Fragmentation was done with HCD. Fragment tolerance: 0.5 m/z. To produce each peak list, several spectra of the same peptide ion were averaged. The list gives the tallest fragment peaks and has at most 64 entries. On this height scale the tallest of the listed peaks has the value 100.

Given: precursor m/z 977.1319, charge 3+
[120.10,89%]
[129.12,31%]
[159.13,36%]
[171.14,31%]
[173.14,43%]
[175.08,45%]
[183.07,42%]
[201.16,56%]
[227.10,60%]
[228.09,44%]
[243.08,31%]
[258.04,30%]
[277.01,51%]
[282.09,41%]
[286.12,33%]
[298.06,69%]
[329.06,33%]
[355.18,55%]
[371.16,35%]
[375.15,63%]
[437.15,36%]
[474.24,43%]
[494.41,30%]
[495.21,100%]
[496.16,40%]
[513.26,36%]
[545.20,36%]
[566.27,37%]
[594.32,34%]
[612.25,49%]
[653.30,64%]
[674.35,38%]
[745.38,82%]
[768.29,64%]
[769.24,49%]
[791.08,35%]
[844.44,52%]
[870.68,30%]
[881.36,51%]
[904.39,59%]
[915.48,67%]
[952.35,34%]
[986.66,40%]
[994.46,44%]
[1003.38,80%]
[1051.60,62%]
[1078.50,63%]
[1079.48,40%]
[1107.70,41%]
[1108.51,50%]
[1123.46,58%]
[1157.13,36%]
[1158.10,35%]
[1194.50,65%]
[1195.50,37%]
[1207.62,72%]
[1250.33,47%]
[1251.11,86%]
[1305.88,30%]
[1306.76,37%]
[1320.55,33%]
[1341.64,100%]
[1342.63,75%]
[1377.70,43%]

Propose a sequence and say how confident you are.
AAWM[Oxidation]AEDLVSDFEAGLEYAVAEAVLDK - firm, 98%

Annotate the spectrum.
- imm. F, 120.10
- imm. W, 159.13
- b3, 329.06
- y3, 375.15
- y4, 474.24
- y5, 545.20
- y6, 674.35
- y7, 745.38
- y8, 844.44
- b8, 904.39
- y9, 915.48
- b9, 1003.38
- y10, 1078.50
- y10 13C, 1079.48
- y11, 1207.62
- y12, 1320.55
- y13, 1377.70